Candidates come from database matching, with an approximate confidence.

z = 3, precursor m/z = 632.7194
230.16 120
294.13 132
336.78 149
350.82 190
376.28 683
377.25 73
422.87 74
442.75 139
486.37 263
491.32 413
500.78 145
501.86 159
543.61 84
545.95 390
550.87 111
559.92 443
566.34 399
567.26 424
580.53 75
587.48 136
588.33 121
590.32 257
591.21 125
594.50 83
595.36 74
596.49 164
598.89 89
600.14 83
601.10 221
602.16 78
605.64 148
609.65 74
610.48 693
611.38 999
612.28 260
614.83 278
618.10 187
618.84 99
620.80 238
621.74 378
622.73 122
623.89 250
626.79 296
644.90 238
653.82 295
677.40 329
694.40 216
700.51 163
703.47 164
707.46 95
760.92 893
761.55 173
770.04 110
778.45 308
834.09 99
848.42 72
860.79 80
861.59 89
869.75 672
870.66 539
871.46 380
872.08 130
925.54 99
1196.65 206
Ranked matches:
- (+229.16)-K(+229.16)IPSSFTSVDK(+229.16)	99%
PTMs: a TMT 6/10/11-plex tag on the N-terminus, a TMT 6/10/11-plex tag on K1 and a TMT 6/10/11-plex tag on K11
Bond coverage: 9 of 10
Protein match: Terminal uridylyltransferase 4 (TUT4, Q5TAX3)
Protein's organism: Homo sapiens
Peak labels:
  294.13 b1²⁺
  350.82 b2²⁺
  376.28 y1
  377.25 y1 isotope
  442.75 b4²⁺
  486.37 b5²⁺
  491.32 y2
  559.92 b6²⁺
  587.48 b1
  590.32 y3
  591.21 y3 isotope
  598.89 y9²⁺
  610.48 b7²⁺
  626.79 p-H2O³⁺
  644.90 b8-H2O²⁺
  653.82 b8²⁺
  677.40 y4
  694.40 b9-H2O²⁺
  700.51 b2
  703.47 b9²⁺
  760.92 b10²⁺
  778.45 y5
  925.54 y6
  1196.65 y9

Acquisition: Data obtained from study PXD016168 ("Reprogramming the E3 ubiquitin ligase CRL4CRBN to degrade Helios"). Sample source (organism): Homo sapiens. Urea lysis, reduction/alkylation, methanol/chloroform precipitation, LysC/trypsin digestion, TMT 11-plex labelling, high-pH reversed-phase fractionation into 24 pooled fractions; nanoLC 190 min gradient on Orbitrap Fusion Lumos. Sample details: run type: fraction series; strain: Jurkat; material: cells; health: T-cell acute lymphoblastic leukemia cell line; time: 4 hours; tmt channels: vehicle (DMSO) x3, ALV1 1 µM, ALV2 1 µM; fraction: 3. Cleavage enzyme: trypsin. Setup: Orbitrap Fusion Lumos, CID. Fragment m/z values are accurate only to about 0.5.